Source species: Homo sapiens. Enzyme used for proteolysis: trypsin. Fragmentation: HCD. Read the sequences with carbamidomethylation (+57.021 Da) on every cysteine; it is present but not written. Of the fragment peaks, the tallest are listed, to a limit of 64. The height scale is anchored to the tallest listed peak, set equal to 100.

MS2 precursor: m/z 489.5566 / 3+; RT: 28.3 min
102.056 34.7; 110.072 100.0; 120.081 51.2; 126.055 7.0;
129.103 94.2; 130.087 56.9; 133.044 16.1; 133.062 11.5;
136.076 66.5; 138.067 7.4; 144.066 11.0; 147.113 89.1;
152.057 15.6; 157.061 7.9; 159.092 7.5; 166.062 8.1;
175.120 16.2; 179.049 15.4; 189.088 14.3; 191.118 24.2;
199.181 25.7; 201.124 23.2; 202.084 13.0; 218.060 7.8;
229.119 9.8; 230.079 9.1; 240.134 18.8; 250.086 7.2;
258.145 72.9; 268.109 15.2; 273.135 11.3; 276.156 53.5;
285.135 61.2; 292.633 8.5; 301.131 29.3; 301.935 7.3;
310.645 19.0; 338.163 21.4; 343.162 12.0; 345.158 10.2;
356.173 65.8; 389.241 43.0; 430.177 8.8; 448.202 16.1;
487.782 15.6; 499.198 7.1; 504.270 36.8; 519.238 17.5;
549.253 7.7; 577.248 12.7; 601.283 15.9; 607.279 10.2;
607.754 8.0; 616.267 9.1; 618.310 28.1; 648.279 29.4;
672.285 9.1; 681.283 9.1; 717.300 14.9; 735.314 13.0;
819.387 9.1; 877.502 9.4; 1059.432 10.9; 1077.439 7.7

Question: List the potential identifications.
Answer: AFHYESNNDLEK (99%)

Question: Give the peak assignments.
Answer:
- 102.06: imm. E
- 110.07: imm. H
- 120.08: imm. F
- 129.10: y(1)-H2O
- 130.09: y(1)-NH3
- 136.08: imm. Y
- 147.11: y(1)
- 191.12: a(2)
- 201.12: int(DL-CO)
- 202.08: int(SN)
- 229.12: int(DL)
- 230.08: int(ND)
- 258.15: y(2)-H2O
- 273.14: int(HY-CO)
- 276.16: y(2)
- 285.14: int(FH)
- 301.13: int(HY)
- 338.16: b(3)-H2O
- 343.16: int(NDL)
- 356.17: b(3)
- 389.24: y(3)
- 430.18: int(HYE)
- 448.20: int(FHY)
- 504.27: y(4)
- 519.24: b(4)
- 601.28: y(5)-NH3
- 616.27: y(10)-NH3++
- 618.31: y(5)
- 648.28: b(5)
- 717.30: b(6)-H2O
- 735.31: b(6)
- 819.39: y(7)

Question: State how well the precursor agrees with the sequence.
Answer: Calculation gives m/z 489.5564, hence an error of +0.4 ppm.

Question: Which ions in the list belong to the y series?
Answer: y1, y2, y3, y4, y5 and y7.